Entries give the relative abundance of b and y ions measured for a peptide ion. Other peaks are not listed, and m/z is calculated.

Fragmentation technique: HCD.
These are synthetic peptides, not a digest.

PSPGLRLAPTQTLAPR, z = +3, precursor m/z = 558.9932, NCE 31
```
[185.092,0.130] (b2+)
[272.172,0.020] (y2+)
[343.209,0.050] (y3+)
[442.253,0.010] (y8++)
[456.293,0.050] (y4+)
[557.341,0.090] (y5+)
[668.907,0.020] (y12++)
[685.399,0.030] (y6+)
[697.417,0.060] (y13++)
[745.944,1.000] (y14++)
[786.447,0.030] (y7+)
[789.460,0.280] (y15++)
[792.473,0.020] (b8+)
[883.500,0.030] (y8+)
```

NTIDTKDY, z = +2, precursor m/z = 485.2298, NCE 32
```
[182.081,0.160] (y1+)
[216.098,0.600] (b2+)
[297.108,0.160] (y2+)
[329.182,0.040] (b3+)
[425.203,0.490] (y3+)
[526.251,0.660] (y4+)
[641.278,1.000] (y5+)
[754.362,0.450] (y6+)
[788.378,0.040] (b7+)
[855.409,0.050] (y7+)
```

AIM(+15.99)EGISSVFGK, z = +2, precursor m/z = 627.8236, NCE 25
```
[147.113,0.040] (y1+)
[185.128,0.140] (b2+)
[204.134,0.130] (y2+)
[332.164,0.230] (b3+)
[351.203,0.150] (y3+)
[369.213,0.030] (y7++)
[450.271,0.030] (y4+)
[461.206,0.060] (b4+)
[518.228,0.080] (b5+)
[535.763,1.000] (y10++)
[537.303,0.060] (y5+)
[592.305,0.110] (y11++)
[624.335,0.310] (y6+)
[631.312,0.080] (b6+)
[718.344,0.020] (b7+)
[737.419,0.100] (y7+)
[794.441,0.310] (y8+)
[904.444,0.020] (b9+)
[923.483,0.420] (y9+)
[1051.513,0.020] (b10+)
[1070.519,0.400] (y10+)
```

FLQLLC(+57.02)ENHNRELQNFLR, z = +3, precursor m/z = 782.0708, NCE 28
```
[175.119,0.040] (y1+)
[261.160,0.212] (b2+)
[389.218,0.344] (b3+)
[502.302,0.121] (b4+)
[595.325,0.051] (y9++)
[615.386,0.020] (b5+)
[663.855,0.061] (y10++)
[677.373,0.010] (y5+)
[713.356,0.020] (b11++)
[720.876,0.091] (y11++)
[777.878,0.010] (b12++)
[785.398,0.141] (y12++)
[790.457,0.010] (y6+)
[865.413,0.778] (y13++)
[919.500,0.010] (y7+)
[921.955,1.000] (y14++)
[978.497,1.000] (y15++)
[1042.526,0.869] (y16++)
[1099.068,0.071] (y17++)
```